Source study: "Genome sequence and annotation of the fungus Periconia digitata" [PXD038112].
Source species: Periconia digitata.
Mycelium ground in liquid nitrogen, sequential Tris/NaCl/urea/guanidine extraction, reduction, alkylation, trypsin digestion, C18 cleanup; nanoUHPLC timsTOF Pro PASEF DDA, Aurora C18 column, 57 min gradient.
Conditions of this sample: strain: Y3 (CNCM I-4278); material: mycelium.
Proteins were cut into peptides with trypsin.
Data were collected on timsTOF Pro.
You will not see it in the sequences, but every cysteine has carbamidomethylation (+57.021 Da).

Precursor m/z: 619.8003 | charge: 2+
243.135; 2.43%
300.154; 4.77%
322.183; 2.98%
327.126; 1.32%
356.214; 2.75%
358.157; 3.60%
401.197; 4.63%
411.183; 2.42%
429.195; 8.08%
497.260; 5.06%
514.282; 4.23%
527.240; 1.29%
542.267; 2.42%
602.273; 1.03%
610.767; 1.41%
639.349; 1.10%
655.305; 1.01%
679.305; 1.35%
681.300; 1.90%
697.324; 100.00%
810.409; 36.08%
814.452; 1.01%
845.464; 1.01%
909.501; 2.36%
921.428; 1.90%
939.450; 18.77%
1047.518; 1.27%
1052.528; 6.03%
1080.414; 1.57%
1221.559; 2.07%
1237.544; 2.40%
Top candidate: ADLELPYDFR [0.99]
Modifications: none; Formula: C57H83N13O18; Monoisotopic mass: 1237.5979 Da; Share of listed intensity explained: 83%; Bonds covered: 5 of 9; Protein: Aromatic compound dioxygenase (PDIGIT_LOCUS6111, A0A9W4UBW2); Protein positions: 282-291; Precursor neutral mass: 1237.586 Da; Residues whose order the peaks leave open: A1-D2, P6-D8, F9-R10
Annotation:
| m/z | ion |
|---|---|
| 322.183 | y2 |
| 697.324 | y5 |
| 810.409 | y6 |
| 939.450 | y7 |
| 1052.528 | y8 |
| 300.154 | b3 |
| 429.195 | b4 |
| 411.183 | b4-H2O |
| 401.197 | a4 |
| 356.214 | internal-LEL |
| 358.157 | internal-DLE |